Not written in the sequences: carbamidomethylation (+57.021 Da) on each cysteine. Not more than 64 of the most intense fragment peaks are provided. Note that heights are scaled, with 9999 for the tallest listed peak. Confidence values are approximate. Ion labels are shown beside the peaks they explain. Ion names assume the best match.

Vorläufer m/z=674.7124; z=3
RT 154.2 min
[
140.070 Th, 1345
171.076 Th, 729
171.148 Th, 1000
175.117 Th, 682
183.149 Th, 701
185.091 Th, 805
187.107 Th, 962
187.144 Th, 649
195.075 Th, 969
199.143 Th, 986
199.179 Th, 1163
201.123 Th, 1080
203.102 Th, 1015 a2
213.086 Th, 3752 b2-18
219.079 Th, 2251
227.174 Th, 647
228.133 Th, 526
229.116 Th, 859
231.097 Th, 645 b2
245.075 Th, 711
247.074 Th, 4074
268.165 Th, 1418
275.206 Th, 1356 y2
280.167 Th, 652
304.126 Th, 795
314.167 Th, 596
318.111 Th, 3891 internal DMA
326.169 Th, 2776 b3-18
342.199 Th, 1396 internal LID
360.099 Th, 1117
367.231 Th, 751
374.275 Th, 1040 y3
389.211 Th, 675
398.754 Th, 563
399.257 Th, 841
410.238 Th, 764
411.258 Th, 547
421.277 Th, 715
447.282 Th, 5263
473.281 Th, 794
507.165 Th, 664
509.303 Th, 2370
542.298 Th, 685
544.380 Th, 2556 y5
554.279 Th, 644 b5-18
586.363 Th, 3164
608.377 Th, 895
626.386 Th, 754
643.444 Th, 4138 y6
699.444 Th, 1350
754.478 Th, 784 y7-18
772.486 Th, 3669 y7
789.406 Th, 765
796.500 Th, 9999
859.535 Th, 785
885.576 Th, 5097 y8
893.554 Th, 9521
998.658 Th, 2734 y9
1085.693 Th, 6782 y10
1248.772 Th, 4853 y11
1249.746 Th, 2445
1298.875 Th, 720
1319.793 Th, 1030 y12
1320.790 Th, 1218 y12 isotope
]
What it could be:
- ETLIDMAYSLIEVGLVKK, confident
PTMs: none
Mass error: +1.7 ppm
Cleavages seen: 11 of 17
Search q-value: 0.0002
Protein: NAD-dependent epimerase/dehydratase domain-containing protein (MEDL_32712, A0A8S3SEA7)

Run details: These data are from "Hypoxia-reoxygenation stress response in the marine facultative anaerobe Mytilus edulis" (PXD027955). The sample under study is from Mytilus edulis. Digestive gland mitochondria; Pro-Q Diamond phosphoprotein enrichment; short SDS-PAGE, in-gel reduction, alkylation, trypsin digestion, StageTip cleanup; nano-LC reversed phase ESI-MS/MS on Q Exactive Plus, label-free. The sample: material: digestive gland mitochondria; extract: phosphoprotein enrichment; treatment: normoxic control. The proteins underwent trypsin digestion.